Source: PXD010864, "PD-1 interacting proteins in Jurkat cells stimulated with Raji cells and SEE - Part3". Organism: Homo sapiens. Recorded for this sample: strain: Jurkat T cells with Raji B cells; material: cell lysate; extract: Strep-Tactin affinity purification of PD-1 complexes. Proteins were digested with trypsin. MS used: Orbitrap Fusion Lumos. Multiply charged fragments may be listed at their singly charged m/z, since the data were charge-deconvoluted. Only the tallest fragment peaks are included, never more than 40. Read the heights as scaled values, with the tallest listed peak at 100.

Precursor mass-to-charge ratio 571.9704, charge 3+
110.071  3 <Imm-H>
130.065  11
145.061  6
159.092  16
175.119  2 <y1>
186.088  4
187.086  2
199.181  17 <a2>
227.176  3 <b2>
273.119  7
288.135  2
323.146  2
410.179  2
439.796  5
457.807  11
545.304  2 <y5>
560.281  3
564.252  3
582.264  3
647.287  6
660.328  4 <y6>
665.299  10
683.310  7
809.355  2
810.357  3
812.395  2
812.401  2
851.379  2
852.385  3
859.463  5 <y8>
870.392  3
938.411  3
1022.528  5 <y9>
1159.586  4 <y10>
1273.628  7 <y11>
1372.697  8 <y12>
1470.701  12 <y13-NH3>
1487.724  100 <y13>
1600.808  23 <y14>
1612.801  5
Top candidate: LIDVNHYAKDEVAAR 99%
Molecular formula: C75H120N22O24
Error: +2.8 ppm
Explained intensity: 61%
Taxon: Homo sapiens
Observed mass: 1712.889 Da